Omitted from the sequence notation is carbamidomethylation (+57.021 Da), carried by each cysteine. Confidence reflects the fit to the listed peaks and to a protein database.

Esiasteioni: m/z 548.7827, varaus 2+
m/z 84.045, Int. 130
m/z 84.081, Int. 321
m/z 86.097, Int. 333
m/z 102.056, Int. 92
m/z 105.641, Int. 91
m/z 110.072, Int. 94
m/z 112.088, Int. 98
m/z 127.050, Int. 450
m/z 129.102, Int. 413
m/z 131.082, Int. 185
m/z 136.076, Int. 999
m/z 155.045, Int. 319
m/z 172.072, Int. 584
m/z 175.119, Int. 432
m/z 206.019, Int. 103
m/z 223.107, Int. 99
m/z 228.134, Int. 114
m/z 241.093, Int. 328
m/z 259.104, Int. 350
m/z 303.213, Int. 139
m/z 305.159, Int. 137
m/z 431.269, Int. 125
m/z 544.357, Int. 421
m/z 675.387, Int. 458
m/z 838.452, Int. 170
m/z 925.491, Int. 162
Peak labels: 303.213 [y2 +RK] | 431.269 [y3 +Q] | 544.357 [y4 +I] | 675.387 [y5 +M] | 838.452 [y6 +Y] | 925.491 [y7 +S] | 172.072 [b2 +GN] | 259.104 [b3 +S] | 129.102 [y1-H2O] | 155.045 [b2-NH3] | 241.093 [b3-H2O] | 84.045 [Q-NH3 immonium] | 84.081 [K-NH3 immonium] | 86.097 [L/I immonium] | 112.088 [R-NH3 immonium] | 136.076 [Y immonium]
Proposed peptides:
- GNSYMIQRK (99%)
Mods: none
Mass error: +1.2 ppm
Intensity explained: 75%
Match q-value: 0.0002
Taxon: Mus musculus
Measured neutral mass: 1095.551 Da
Stretches of unproven order: G1-N2, R8-K9

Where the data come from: Sample origin: Mus musculus. The sample: strain: GAN-KP gastric cancer cells; material: extracellular vesicles from conditioned medium. Proteins were proteolysed with trypsin. Instrument = Q Exactive.